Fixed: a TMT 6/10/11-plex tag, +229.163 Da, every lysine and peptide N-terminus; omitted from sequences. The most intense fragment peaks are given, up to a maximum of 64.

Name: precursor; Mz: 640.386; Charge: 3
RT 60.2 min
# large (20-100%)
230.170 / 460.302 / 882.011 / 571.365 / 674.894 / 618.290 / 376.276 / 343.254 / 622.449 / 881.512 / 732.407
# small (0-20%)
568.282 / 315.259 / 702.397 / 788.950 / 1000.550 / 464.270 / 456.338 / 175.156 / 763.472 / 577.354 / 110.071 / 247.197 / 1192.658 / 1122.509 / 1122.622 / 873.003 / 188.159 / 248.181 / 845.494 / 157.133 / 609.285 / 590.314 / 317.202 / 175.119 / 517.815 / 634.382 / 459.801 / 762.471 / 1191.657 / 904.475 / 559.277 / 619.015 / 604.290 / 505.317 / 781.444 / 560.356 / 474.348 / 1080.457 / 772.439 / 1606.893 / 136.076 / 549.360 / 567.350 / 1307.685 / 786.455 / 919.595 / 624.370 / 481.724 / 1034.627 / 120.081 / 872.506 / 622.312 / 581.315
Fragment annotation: 230.170 = tag ion, 460.302 = y_4^2, 571.365 = b_3, 674.894 = y_8^2, 376.276 = y_1, 343.254 = b_1, 732.407 = y_9^2, 315.259 = a_1, 788.950 = y_10^2, 1000.550 = b_7, 456.338 = b_2, 517.815 = y_5^2, 634.382 = p-H2O^3, 505.317 = y_2, 772.439 = b_10^2, 567.350 = y_6^2, 786.455 = b_5, 919.595 = y_4, 624.370 = y_7^2, 1034.627 = y_5
Proposed sequence: ILN(deam)TNVDGKEK
How sure: 99%
Formula: C76[13C]12H150N17[15N]3O26 | Bonds covered: 9 of 10 | Source protein: 40S ribosomal protein S18, putative (PF3D7_1126200, Q8IIA2) | Location: 17-27 | Taxon: Plasmodium falciparum | Measured neutral mass: 1918.136 Da | Order taken from the database: G8-K9

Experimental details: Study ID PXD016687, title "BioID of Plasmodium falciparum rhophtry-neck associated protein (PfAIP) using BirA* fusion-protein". Species: Plasmodium falciparum. The study characterises the rhoptry protein ARO and its interacting protein AIP in Plasmodium falciparum and their role in red blood cell invasion. Proximity biotinylation (DiQ-BioID) was used: parasites expressing PfAIP-2xFKBP-GFP and a mCherry-FRB-BirA* ligase were split into rapalog-treated and untreated cultures, biotinylated proteins were enriched and compared by TMT labelling. Recorded for this sample: material: schizont-infected erythrocytes; genotype: PfAIP-2xFKBP-GFP with mCherry-FRB-BirA* ligase; extract: streptavidin enrichment of biotinylated proteins; method: TMT labelling, nanoLC-MS/MS Q Exactive Plus, positive DDA; mixed samples: rapalog-treated and untreated. Proteolysis was carried out with trypsin.